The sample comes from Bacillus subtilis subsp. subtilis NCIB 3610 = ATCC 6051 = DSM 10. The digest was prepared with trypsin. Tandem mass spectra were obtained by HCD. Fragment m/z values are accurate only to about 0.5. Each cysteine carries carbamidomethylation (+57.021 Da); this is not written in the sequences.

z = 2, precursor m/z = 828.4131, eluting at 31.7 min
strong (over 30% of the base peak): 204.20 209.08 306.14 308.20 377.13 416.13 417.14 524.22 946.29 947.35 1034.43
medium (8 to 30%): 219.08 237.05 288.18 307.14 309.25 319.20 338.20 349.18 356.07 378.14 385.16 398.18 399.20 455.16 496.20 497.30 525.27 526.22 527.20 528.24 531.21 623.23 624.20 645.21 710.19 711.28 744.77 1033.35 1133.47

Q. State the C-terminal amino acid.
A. Lysine (K)

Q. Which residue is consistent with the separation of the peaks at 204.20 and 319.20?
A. gap=115.00; residue=aspartate (D); residue mass=115.03

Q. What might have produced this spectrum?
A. PAHAFVSPGFTQPDGK
Confidence: 99%
Alternative assignments: nothing close

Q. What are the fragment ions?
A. 204.20 y2; 288.18 b3-18; 306.14 b3; 319.20 y3; 349.18 a4; 377.13 b4; 378.14 b4 13C; 398.18 y4-18; 416.13 y4; 496.20 a5; 524.22 b5; 527.20 y5-17; 623.23 b6; 645.21 y6; 710.19 b7; 946.29 y9; 1033.35 y10

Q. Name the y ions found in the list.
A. y2, y3, y4, y6, y9 and y10.

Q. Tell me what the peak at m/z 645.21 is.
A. Ion: y6. m/z: 645.21. Corresponds to the last 6 residues (TQPDGK), charge 1+.